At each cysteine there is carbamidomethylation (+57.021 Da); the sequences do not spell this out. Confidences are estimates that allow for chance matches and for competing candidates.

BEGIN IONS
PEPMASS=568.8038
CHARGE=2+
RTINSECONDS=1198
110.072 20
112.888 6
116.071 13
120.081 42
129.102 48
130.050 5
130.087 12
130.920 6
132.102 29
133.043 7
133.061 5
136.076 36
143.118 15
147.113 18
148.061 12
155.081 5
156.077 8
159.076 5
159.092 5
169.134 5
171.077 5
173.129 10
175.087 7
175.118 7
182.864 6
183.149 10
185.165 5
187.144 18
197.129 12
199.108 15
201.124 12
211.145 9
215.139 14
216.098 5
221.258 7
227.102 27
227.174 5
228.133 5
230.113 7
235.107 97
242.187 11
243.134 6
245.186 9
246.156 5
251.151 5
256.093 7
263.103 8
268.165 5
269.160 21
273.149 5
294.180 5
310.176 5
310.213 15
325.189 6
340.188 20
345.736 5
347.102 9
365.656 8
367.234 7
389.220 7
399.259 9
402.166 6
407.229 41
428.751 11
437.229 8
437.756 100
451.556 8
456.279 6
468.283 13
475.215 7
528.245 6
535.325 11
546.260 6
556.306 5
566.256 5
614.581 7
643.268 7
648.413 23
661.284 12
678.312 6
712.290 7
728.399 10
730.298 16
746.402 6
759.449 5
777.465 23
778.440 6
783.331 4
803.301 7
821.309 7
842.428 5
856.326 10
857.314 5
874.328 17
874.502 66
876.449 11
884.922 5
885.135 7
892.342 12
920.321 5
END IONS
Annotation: 437.756: y7^2 | 235.107: a2 | 874.502: y7 | 129.102: y1-H2O | 120.081: imm. F | 407.229: y3 | 136.076: imm. Y | 648.413: y5 | 340.188: int(PEL) | 147.113: y1 | 468.283: int(PELK) | 130.087: y1-NH3 | 428.751: y7-H2O^2 | 535.325: y4 | 728.399: int(PELKPY) | 263.103: b2 | 389.220: y3-H2O | 310.176: y2 | 268.165: y4^2
Plausible peptides:
#1 DFPELKPYK (99%)
Mods: none | Chemical formula: C55H81N11O15 | Backbone bonds with an ion: 6 of 8 | Species: Saccharomyces cerevisiae | Neutral mass: 1135.593 Da | Residues whose order the peaks leave open: D1-F2, P3-E4

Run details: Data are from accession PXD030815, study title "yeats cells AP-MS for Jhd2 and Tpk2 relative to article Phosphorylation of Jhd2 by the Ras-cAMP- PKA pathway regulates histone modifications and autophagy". Organism: Saccharomyces cerevisiae. Sample conditions: material: affinity-purified protein complexes from cell lysate; medium: YPD rich medium; time: grown to OD600 1.0; extract: anti-FLAG or IgG bead affinity purification, on-bead trypsin digest. Protein cleavage by trypsin. Fragmentation was carried out by HCD, with Q Exactive HF as the instrument.